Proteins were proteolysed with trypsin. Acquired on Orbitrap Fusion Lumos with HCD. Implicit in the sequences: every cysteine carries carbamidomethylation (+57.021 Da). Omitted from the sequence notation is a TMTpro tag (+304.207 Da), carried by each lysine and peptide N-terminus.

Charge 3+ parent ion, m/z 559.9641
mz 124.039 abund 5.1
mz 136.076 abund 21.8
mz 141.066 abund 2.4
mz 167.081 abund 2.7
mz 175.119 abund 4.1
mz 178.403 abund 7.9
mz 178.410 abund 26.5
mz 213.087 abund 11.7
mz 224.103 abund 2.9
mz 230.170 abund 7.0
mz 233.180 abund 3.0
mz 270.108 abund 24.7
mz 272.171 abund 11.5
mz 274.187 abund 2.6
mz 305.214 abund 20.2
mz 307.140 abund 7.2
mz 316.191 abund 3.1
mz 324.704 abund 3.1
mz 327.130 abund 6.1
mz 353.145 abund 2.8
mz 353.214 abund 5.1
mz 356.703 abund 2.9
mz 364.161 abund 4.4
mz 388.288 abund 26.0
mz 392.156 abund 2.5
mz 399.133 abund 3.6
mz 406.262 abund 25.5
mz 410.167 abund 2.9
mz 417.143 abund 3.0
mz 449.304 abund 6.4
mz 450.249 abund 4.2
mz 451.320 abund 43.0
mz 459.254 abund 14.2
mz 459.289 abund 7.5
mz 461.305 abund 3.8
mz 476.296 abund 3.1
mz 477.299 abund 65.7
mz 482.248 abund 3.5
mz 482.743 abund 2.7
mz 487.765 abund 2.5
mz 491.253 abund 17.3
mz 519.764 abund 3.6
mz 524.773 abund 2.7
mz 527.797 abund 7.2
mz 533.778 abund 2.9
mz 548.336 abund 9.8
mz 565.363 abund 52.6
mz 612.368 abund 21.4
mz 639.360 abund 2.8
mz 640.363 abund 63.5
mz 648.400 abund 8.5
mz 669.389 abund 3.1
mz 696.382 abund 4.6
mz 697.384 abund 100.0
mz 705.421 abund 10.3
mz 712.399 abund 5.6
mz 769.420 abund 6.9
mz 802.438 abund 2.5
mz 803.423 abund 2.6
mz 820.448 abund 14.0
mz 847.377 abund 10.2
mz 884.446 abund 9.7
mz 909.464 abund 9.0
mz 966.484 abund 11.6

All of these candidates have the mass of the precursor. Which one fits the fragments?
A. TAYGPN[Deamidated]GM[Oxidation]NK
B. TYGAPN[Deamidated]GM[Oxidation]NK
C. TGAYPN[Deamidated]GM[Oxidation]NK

Answer: A
Tally of matched b and y ions: 14 for A, 11 for B and 11 for C.

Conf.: firm
Annotated peaks:
y1+ +K 451.320
y2+ +N 565.363
y3+ +M[Oxidation] 712.399
y3++ 356.703
y4+ +G 769.420
y5+ +N[Deamidated] 884.446
y6++ +P 491.253
y7++ +G 519.764
b1+ +T 406.262
b2+ +A 477.299
b3+ +Y 640.363
b4+ +G 697.384
b6+ +PN[Deamidated] 909.464
b7+ +G 966.484
y2-NH3+ 548.336
y3-CH4SO+ 648.400
y3-CH4SO++ 324.704
y4-CH4SO+ 705.421
y5-CH4SO+ 820.448
y6-CH4SO++ 459.254
y6-NH3++ 482.743
y7-CH4SO++ 487.765
b2-H2O+ 459.289
a2+ 449.304
a3+ 612.368
a4+ 669.389
PN[Deamidated] internal 213.087
GPN[Deamidated] internal 270.108
GPN[Deamidated]G internal 327.130
PN[Deamidated]GM[Oxidation] internal 417.143
imm(Y) 136.076
whole tag 305.214